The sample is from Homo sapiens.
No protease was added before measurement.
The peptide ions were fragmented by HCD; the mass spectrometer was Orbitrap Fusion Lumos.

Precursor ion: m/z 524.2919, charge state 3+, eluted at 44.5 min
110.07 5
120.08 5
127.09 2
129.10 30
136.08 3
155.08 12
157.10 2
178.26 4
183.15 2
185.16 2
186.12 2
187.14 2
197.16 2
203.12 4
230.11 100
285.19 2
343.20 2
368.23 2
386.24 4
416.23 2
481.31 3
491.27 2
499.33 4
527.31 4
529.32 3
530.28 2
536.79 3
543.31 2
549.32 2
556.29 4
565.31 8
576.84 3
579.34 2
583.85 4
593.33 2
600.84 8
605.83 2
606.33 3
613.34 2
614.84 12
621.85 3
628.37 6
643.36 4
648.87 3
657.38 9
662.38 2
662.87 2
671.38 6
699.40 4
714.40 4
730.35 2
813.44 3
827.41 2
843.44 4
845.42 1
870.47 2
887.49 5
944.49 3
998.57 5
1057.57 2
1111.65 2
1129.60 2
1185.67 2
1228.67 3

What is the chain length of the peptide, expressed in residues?
It has 16 residues.

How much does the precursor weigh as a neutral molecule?
Applying (m/z − 1.00728) × 3 yields 1569.854 Da.

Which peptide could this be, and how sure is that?
GVKTIEANGKMVIPGG, 99%

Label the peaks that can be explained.
127.09 → internal-PG-CO
129.10 → a2
155.08 → internal-PG
157.10 → b2
186.12 → internal-GK
230.11 → y3
285.19 → b3
343.20 → y4
368.23 → b4-H2O
386.24 → b4
416.23 → internal-GKMV
481.31 → b5-H2O
491.27 → b10-NH3(2+)
499.33 → b5
565.31 → b11(2+)
605.83 → b12-H2O(2+)
606.33 → b12-NH3(2+)
614.84 → b12(2+)
628.37 → b6
662.38 → b13-H2O(2+)
662.87 → b13-NH3(2+)
671.38 → b13(2+)
699.40 → b7
813.44 → b8
870.47 → b9
998.57 → b10
1129.60 → b11
1228.67 → b12

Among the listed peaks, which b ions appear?
b2, b3, b4, b5, b6, b7, b8, b9, b10, b11, b12 and b13.

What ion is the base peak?
The ion y3 gives the peak at m/z 230.11; it corresponds to the last 3 residues (PGG), charge 1+.